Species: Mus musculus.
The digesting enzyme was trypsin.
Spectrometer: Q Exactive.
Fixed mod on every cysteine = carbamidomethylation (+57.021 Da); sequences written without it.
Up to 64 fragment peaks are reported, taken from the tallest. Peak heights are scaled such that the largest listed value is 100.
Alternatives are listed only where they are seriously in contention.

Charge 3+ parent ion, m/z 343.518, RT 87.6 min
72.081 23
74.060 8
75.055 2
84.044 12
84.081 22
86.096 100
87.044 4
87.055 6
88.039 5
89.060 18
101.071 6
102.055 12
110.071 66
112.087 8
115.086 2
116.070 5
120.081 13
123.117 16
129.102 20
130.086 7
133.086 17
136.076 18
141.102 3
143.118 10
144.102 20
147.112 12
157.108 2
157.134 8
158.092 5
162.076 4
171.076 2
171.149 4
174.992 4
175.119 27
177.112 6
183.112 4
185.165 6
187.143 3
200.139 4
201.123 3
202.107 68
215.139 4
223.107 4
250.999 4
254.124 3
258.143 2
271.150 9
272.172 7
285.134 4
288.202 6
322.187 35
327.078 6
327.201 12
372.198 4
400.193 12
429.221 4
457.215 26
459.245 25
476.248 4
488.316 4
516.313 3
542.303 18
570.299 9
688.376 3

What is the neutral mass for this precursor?
Multiplying (m/z − 1.00728) by 3 gives a neutral mass of 1027.532 Da.

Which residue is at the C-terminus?
Arginine, i.e. R.

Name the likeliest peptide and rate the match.
RNEGLHFR, probability 0.98

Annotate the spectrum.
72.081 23 ?
74.060 8 ?
75.055 2 ?
84.044 12 immonium E-H2O
84.081 22 ?
86.096 100 immonium L/I
87.044 4 ?
87.055 6 immonium N
88.039 5 ?
89.060 18 ?
101.071 6 ?
102.055 12 immonium E
110.071 66 immonium H
112.087 8 immonium R-NH3
115.086 2 ?
116.070 5 ?
120.081 13 immonium F
123.117 16 ?
129.102 20 ?
130.086 7 ?
133.086 17 ?
136.076 18 ?
141.102 3 ?
143.118 10 ?
144.102 20 ?
147.112 12 ?
157.108 2 y1-H2O
157.134 8 ?
158.092 5 y1-NH3
162.076 4 ?
171.076 2 ?
171.149 4 ?
174.992 4 ?
175.119 27 y1
177.112 6 ?
183.112 4 ?
185.165 6 ?
187.143 3 ?
200.139 4 ?
201.123 3 ?
202.107 68 ?
215.139 4 ?
223.107 4 ?
250.999 4 ?
254.124 3 b2-NH3
258.143 2 ?
271.150 9 b2
272.172 7 ?
285.134 4 internal HF
288.202 6 ?
322.187 35 y2
327.078 6 ?
327.201 12 ?
372.198 4 a3
400.193 12 b3
429.221 4 a4
457.215 26 b4
459.245 25 y3
476.248 4 ?
488.316 4 ?
516.313 3 ?
542.303 18 a5
570.299 9 b5
688.376 3 ?

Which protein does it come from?
Sucrase-isomaltase, intestinal (Sis, F8VQM5), residues 1418 to 1425.